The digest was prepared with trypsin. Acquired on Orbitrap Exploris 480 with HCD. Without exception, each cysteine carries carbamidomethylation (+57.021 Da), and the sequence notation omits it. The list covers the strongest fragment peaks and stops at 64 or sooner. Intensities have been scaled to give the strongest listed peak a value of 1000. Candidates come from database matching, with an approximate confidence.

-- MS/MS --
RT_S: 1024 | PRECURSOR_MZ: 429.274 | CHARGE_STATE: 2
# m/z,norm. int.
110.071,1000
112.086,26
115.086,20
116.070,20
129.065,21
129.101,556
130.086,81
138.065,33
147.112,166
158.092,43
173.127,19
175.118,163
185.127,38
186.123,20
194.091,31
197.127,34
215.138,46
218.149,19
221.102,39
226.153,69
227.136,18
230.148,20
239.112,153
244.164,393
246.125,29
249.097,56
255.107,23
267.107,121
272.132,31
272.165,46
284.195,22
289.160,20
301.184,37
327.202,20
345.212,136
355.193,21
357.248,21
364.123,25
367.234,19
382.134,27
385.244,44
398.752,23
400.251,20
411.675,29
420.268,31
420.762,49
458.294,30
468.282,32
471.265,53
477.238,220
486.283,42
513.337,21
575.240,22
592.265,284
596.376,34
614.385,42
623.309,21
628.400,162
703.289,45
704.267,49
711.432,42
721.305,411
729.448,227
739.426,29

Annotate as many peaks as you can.
147.112 y1 +K, 244.164 y2 +P, 345.212 y3 +T, 458.294 y4 +I, 628.400 y6 +GL, 729.448 y7 +T, 230.148 b2 +KT, 400.251 b4 +GL, 513.337 b5 +I, 614.385 b6 +T, 711.432 b7 +P, 129.101 y1-H2O, 130.086 y1-NH3, 226.153 y2-H2O, 227.136 y2-NH3, 327.202 y3-H2O, 596.376 b6-H2O, 420.268 parent-H2O^2, 420.762 parent-NH3^2, 284.195 int GLI, 385.244 int TGLI

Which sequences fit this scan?
KTGLITPK (very high)